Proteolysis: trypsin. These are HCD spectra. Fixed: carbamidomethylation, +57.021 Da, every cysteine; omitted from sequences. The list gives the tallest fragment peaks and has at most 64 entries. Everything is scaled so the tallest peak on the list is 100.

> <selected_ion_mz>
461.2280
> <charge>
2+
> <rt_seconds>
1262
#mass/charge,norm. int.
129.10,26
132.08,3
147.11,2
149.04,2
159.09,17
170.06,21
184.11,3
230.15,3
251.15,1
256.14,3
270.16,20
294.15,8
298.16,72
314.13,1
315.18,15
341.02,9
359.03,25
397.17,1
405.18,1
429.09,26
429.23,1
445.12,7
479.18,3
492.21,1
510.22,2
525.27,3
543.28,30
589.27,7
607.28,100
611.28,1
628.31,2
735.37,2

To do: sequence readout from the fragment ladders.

The 2+ precursor ion, m/z 461.2280, has neutral mass 920.441 Da.

From a start of water plus a proton (19.018), the y ions read from the C-terminal end:
y1 147.11: +128.09 = K
y2 294.15: +147.04 = M(+15.99)
y4 510.22: +216.07 = perhaps D + T, or E + S (order unknown)
y5 607.28: +97.06 = P
y6 735.37: +128.09 = K
How far from the last y ion to MH+? 186.08 = W

b ions: N-terminus first, starting mass one proton (1.007):
b2 315.18: +314.17 = perhaps K + W (order unknown)
b? 628.31: +313.13 = an open gap
What remains between the final b ion and the whole peptide (MH+, less water)? 275.13 = perhaps F + Q, or K + M(+15.99) (order unknown)

So far the sequence reads WKP[216.07]M[+15.9949]K, with masses in place of the unread parts.

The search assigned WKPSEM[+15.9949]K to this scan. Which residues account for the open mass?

Gap 216.07 -> SE (216.075)
Total: 920.443 Da calculated, 920.441 Da from the precursor.

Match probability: 0.99
Interpreted peaks: 129.10 (y1-H2O), 147.11 (y1), 159.09 (imm(W)), 230.15 (y2-CH4SO), 294.15 (y2), 298.16 (b2-NH3), 314.13 (PSE internal), 315.18 (b2), 405.18 (y3-H2O), 429.23 (precursor-CH4SO(2+)), 492.21 (y4-H2O), 510.22 (y4), 543.28 (y5-CH4SO), 589.27 (y5-H2O), 607.28 (y5), 611.28 (b5-NH3), 628.31 (b5), 735.37 (y6)